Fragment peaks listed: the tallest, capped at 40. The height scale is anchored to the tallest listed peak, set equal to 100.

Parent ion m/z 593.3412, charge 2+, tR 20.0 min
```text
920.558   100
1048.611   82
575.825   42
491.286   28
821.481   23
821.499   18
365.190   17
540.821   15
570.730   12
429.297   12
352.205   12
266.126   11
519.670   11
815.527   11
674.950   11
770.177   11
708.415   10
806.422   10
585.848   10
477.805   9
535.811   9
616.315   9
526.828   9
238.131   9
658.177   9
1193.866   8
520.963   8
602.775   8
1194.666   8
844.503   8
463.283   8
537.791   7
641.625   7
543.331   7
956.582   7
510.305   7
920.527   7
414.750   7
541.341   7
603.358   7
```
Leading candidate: HQVLYRALVS (confidence 99%)
Share of listed intensity explained: 48%; Bond coverage: 6 of 9; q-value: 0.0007; Species: Mus musculus; Order taken from the database: Y5-L8
What each peak is: {"y6": 708.415, "y7 +L": 821.481, "y8 +V": 920.558, "y9 +Q": 1048.611, "b2 +HQ": 266.126, "b3 +V": 365.190, "b8^2": 491.286, "b9^2 +V": 540.821, "a2": 238.131}

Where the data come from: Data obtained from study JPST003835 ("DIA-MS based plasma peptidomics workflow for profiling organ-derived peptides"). Sample species: Mus musculus. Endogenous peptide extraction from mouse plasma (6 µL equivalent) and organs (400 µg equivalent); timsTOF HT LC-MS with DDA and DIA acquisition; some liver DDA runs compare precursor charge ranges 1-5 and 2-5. Conditions of this sample: material: liver; extract: endogenous peptide extract. Protease: none. Analysis was carried out on timsTOF HT.